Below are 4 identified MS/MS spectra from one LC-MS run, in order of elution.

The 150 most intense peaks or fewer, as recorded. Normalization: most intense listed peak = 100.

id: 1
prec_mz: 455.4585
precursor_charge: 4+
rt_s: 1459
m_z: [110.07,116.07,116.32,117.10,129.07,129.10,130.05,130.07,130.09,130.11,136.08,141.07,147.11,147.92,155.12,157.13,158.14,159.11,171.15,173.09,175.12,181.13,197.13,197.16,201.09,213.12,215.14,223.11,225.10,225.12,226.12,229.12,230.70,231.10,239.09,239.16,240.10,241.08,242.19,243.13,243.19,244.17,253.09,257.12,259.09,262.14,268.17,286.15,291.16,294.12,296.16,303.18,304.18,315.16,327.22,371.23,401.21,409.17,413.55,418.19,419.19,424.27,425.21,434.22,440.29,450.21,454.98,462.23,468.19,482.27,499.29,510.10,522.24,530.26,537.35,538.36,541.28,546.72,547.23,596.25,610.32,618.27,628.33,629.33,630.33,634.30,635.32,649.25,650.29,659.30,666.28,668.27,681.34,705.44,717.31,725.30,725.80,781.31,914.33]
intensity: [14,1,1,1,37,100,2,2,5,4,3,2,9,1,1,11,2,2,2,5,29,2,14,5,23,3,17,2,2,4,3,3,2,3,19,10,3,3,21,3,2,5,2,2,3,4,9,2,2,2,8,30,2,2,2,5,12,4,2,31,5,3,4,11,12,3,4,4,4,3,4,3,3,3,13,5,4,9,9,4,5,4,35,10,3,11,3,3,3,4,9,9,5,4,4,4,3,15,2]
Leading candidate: GALKEEVSSHDQEM[Oxidation]DK
P(correct): 99%
Alternatives: none found
Modified residues: oxidation on M14 | Mass error: -2.9 ppm | Share of listed intensity explained: 39% | Taxon: Homo sapiens | Order not fixed by the main ion series: G1-A2, L3-K4, S8-H10, Q12-E13
Explained peaks: imm(H) = 110.07, b2 = 129.07, y1-H2O = 129.10, b2 M+1 = 130.07, y1-NH3 = 130.09, y1 = 147.11, y2 = 262.14, internal LKE = 371.23, y3 = 409.17, b5-NH3 = 482.27, b5 = 499.29, y9^2+ = 546.72, y10^2+ = 596.25, b6-H2O = 610.32, b6 = 628.33, b6 M+1 = 629.33, b6 M+2 = 630.33, y5-NH3 = 649.25, y5 = 666.28, y6-CH4SO = 717.31, y12^2+ = 725.30, y12^2+ M+1 = 725.80, y6 = 781.31

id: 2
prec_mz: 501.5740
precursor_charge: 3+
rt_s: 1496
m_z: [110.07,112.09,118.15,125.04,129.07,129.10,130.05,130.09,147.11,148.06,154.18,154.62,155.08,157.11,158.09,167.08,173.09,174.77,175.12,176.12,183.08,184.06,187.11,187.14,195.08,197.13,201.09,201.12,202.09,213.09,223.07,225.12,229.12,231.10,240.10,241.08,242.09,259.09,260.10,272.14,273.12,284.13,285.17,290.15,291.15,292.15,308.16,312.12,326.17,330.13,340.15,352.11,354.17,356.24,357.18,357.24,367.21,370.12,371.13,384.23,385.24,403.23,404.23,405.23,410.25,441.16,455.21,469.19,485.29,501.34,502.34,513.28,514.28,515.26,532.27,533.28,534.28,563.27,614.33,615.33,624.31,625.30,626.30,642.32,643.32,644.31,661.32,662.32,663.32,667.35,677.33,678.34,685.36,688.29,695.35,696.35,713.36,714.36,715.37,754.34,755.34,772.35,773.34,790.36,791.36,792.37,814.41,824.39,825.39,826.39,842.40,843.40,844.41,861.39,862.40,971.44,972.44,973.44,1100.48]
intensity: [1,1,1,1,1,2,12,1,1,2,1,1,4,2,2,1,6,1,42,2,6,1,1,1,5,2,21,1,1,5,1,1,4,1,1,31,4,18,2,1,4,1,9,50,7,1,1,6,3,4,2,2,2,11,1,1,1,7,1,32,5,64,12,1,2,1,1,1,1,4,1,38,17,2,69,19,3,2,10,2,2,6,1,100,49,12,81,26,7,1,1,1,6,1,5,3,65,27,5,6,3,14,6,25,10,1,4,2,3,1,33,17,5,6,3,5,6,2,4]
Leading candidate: RQVEEAEEEIDR
P(correct): 99%
Alternatives: none found
Modified residues: none | Mass error: -0.5 ppm | Share of listed intensity explained: 83% | Taxon: Homo sapiens | Order not fixed by the main ion series: R1-Q2
Explained peaks: imm(R-NH3) = 112.09, y1-H2O = 157.11, y1-NH3 = 158.09, internal EA-CO = 173.09, y1 = 175.12, y1 M+1 = 176.12, internal EA-H2O = 183.08, internal EA = 201.09, internal VE-CO = 201.12, internal EA M+1 = 202.09, internal VE = 229.12, internal EE-CO = 231.10, internal EE-H2O = 241.08, internal EE-H2O M+1 = 242.09, internal EE = 259.09, internal EE M+1 = 260.10, y2-H2O = 272.14, y2-NH3 = 273.12, b2 = 285.17, y2 = 290.15, y2 M+1 = 291.15, y2 M+2 = 292.15, internal EEA-H2O = 312.12, internal EEA = 330.13, a3 = 356.24, b6^2+ = 357.18, a3 M+1 = 357.24, b3-NH3 = 367.21, b3 = 384.23, b3 M+1 = 385.24, y3 = 403.23, y3 M+1 = 404.23, y3 M+2 = 405.23, a4 = 485.29, b4 = 513.28, y4 = 532.27, y4 M+1 = 533.28, y4 M+2 = 534.28, a5 = 614.33, a5 M+1 = 615.33, b5-H2O = 624.31, b5 = 642.32, y5 = 661.32, y5 M+1 = 662.32, y5 M+2 = 663.32, a6 = 685.36, b6-H2O = 695.35, b6-H2O M+1 = 696.35, b6 = 713.36, b6 M+1 = 714.36, b6 M+2 = 715.37, y6-H2O = 772.35, y6 = 790.36, y6 M+1 = 791.36, y6 M+2 = 792.37, a7 = 814.41, b7-H2O = 824.39, b7 = 842.40, b7 M+1 = 843.40, y7 = 861.39, y7 M+1 = 862.40, b8 = 971.44, b8 M+1 = 972.44, b8 M+2 = 973.44, b9 = 1100.48

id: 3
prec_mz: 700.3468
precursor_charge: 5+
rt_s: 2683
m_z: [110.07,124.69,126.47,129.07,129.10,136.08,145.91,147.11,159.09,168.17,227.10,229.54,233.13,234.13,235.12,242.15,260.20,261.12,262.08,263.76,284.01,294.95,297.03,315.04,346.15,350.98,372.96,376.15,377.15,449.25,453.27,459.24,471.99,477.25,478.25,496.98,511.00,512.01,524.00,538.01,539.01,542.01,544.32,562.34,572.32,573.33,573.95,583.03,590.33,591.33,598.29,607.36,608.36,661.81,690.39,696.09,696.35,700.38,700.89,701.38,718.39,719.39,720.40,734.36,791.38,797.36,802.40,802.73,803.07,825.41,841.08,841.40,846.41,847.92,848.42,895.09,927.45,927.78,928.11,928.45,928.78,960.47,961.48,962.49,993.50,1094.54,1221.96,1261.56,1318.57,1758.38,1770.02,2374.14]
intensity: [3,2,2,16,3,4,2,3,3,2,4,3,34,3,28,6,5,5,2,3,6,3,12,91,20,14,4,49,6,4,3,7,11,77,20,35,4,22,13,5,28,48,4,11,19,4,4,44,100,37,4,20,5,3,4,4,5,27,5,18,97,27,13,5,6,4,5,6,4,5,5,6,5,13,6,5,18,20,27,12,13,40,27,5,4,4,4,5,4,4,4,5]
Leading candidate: HPELLQPYDPEKNELNLQNHQPSESNWLK
P(correct): 90%
Alternatives: none found
Modified residues: none | Mass error: -1.0 ppm | Share of listed intensity explained: 59% | Taxon: Homo sapiens | Order not fixed by the main ion series: H1-P2, E3-L4, Y8-D9, P10-L15, N16-Q21, P22-W27
Explained peaks: imm(H) = 110.07, y1-H2O = 129.10, imm(Y) = 136.08, y1 = 147.11, imm(W) = 159.09, internal PE = 227.10, internal PY-CO = 233.13, internal PY-CO M+1 = 234.13, b2 = 235.12, internal LQ = 242.15, y2 = 260.20, internal PY = 261.12, b3-H2O = 346.15, internal PYD = 376.15, internal PYD M+1 = 377.15, a4 = 449.25, b4-H2O = 459.24, b4 = 477.25, b4 M+1 = 478.25, a5 = 562.34, b5-H2O = 572.32, b5-H2O M+1 = 573.33, b5 = 590.33, b5 M+1 = 591.33, y11-NH3^2+ = 661.81, a6 = 690.39, b6 = 718.39, b6 M+1 = 719.39, b6 M+2 = 720.40, y20^3+ = 802.40, y20^3+ M+1 = 802.73, y20^3+ M+2 = 803.07, y14^2+ = 847.92, y14^2+ M+1 = 848.42, y22^3+ = 895.09, y23^3+ = 927.45, y23^3+ M+1 = 927.78, y23^3+ M+2 = 928.11, y23^3+ M+3 = 928.45, y8 = 960.47, y8 M+1 = 961.48, y8 M+2 = 962.49

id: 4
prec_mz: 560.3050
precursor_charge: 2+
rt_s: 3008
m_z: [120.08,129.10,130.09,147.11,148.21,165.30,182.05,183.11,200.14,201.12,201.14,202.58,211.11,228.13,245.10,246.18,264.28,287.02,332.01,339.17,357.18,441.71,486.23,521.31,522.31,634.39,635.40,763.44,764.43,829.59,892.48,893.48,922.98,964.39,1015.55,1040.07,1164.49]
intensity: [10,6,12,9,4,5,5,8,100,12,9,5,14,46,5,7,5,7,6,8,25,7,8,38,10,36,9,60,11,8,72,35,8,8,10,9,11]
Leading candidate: NLEELFQVK
P(correct): 98%
Alternatives: none found
Modified residues: none | Mass error: -1.5 ppm | Share of listed intensity explained: 79% | Taxon: Homo sapiens | Order not fixed by the main ion series: N1-L2, F6-Q7
Explained peaks: imm(F) = 120.08, y1-H2O = 129.10, y1-NH3 = 130.09, y1 = 147.11, a2 = 200.14, a2 M+1 = 201.14, b2-NH3 = 211.11, b2 = 228.13, y2 = 246.18, b3-H2O = 339.17, b3 = 357.18, b4 = 486.23, y4 = 521.31, y4 M+1 = 522.31, y5 = 634.39, y5 M+1 = 635.40, y6 = 763.44, y7 = 892.48, y7 M+1 = 893.48

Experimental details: Sampled organism(s): Homo sapiens. Proteolysis was carried out with trypsin. Fragmented using HCD.